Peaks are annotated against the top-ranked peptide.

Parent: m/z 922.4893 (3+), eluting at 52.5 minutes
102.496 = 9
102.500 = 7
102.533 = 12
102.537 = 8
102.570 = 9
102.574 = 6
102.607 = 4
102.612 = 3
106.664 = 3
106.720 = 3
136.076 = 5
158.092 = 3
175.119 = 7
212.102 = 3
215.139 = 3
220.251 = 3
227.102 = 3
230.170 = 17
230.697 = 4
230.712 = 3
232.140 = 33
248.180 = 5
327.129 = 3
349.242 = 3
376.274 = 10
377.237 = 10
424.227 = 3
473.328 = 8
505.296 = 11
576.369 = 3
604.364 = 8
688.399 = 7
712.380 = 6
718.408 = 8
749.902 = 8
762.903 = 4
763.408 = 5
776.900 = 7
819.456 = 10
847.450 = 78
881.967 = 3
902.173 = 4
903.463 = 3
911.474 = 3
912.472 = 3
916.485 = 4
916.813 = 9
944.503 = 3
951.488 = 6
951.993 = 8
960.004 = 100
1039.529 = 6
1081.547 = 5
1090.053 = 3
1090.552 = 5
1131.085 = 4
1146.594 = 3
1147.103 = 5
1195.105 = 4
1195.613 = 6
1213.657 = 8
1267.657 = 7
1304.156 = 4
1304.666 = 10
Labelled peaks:
175.119,y1 +R
232.140,y2 +G
688.399,y6
1213.657,y10
749.902,y12^2 +RE
911.474,y15^2 +PPE
960.004,y16^2 +P
1081.547,y18^2 +NE
1131.085,y19^2 +V
1195.105,y20^2 +Q
377.237,b1 +[TMT6plex]-F
505.296,b2 +Q
604.364,b3 +V
718.408,b4 +N
847.450,b5 +E
944.503,b6 +P
1267.657,b9 +PPE
712.380,b10^2 +R
776.900,b11^2 +E
881.967,b13^2 +PI
1039.529,b15^2 +WE
1090.053,b16^2 +T
1146.594,b17^2 +L
158.092,y1-NH3
951.488,y16-NH3^2
349.242,a1
576.369,a3
819.456,a5
916.485,parent-H2O^3
916.813,parent-NH3^3
215.139,internal TL
227.102,internal EP
230.170,whole tag
951.993,y16-NH3^2 isotope
1090.552,b16^2 isotope
1147.103,b17^2 isotope
1195.613,y20^2 isotope
Suggested sequence: [TMT6plex]-FQVNEPPPEREPIWETLIEGR
Confidence: firm, 99%
Other possibilities: none in contention
Monoisotopic mass: 2764.4387 Da
Precursor error: +2.7 ppm
Matched intensity: 74%
Backbone bonds with an ion: 15 of 20
Protein match: Uncharacterized protein (E8L03_15345, A0ABX6NI07)
Location: 184-204
Neutral mass: 2764.446 Da
Residues whose order the peaks leave open: P7-E9, P12-I13, W14-E15, I18-E19

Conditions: Organism of origin: Oceanidesulfovibrio marinus. Cleaved with trypsin. The instrument in this experiment was Q Exactive Plus; ions were fragmented by HCD.